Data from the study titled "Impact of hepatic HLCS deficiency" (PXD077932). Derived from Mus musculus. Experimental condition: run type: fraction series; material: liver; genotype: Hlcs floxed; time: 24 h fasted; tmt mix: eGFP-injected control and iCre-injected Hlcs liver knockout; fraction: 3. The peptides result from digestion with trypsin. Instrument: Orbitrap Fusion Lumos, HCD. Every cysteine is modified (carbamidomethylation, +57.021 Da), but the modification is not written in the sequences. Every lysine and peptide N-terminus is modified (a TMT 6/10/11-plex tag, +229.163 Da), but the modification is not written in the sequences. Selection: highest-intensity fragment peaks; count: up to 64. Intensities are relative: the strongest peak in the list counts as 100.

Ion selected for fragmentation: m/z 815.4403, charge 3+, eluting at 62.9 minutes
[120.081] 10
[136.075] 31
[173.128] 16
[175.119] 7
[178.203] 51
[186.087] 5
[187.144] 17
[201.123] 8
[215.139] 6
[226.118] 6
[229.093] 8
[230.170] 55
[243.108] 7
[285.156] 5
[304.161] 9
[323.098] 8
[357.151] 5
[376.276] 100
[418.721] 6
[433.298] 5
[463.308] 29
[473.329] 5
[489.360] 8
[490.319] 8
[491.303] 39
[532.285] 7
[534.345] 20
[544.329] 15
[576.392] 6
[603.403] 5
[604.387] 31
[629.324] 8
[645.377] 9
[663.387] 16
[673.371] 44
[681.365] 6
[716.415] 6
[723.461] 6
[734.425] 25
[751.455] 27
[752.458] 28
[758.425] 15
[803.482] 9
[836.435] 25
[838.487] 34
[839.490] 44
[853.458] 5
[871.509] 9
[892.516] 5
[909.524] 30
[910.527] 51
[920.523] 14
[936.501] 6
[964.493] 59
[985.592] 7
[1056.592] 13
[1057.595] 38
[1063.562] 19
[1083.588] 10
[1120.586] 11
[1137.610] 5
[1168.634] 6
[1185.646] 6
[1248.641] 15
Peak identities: 376.276: y1+, 964.493: b6+, 230.170: cleaved tag, 673.371: b4+, 136.075: imm Y, 463.308: y2+, 836.435: b5+, 734.425: y5+, 534.345: y3+, 1063.562: b7+, 663.387: y4+, 544.329: b3+, 1248.641: b9+, 920.523: y7+, 1120.586: b8+, 1083.588: y8+, 645.377: y4-H2O+, 936.501: a6+, 716.415: y5-H2O+, 285.156: internal QVG
Peptide call: SVQEYQVGQLYSVAEASK
Chance of being right: 99%
Mods: only the fixed ones
Formula: C103[13C]8H176N24[15N]2O35
Explained intensity: 45%
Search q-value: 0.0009
Protein match: Phosphatidylinositol transfer protein beta isoform (Pitpnb, P53811)
Residues: 14-31
Species: Mus musculus
Neutral mass: 2443.299 Da
Order taken from the database: S1-Q3, S12-V13